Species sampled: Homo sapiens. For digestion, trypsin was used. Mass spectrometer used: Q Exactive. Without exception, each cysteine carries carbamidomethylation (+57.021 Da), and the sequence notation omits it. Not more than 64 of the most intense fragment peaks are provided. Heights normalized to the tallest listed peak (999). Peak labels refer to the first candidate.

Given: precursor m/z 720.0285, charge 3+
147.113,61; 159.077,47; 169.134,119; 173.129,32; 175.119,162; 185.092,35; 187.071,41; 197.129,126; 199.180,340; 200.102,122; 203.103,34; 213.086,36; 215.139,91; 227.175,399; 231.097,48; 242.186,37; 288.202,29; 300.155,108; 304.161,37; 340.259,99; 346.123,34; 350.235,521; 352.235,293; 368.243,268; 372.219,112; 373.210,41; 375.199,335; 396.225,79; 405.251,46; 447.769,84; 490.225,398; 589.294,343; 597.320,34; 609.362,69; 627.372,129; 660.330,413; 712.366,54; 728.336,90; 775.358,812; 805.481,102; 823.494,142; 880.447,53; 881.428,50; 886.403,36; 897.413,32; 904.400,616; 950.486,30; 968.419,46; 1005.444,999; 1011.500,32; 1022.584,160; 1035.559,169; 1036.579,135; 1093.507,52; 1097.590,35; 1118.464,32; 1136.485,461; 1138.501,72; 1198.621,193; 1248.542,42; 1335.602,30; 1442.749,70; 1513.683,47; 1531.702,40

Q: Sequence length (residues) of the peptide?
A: It has 20 residues.

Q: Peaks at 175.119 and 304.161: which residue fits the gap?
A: Observed difference: 129.042. Matching residue: glutamate (E). Residue mass: 129.043.

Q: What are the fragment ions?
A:
175.119,y1 +R
304.161,y2 +E
375.199,y3 +A
490.225,y4 +D
589.294,y5 +V
660.330,y6 +A
775.358,y7 +D
904.400,y8 +E
1005.444,y9 +T
1136.485,y10 +M
1531.702,y14
227.175,b2 +IL
340.259,b3 +L
627.372,b6 +Q[Deamidated]GT
823.494,b8 +PV
1022.584,b10 +AQ
1513.683,y14-H2O
609.362,b6-H2O
805.481,b8-H2O
199.180,a2
159.077,int(GT)
169.134,int(PV-CO)
187.071,int(Q[Deamidated]G)
197.129,int(PV)
200.102,int(AQ)
203.103,int(TE-CO)
213.086,int(TE-H2O)
231.097,int(TE)
300.155,int(LQ[Deamidated]G)
346.123,int(TED)
396.225,int(PVAQ)

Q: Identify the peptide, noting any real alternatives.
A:
- ILLQ[Deamidated]GTPVAQMTEDAVDAER [0.95]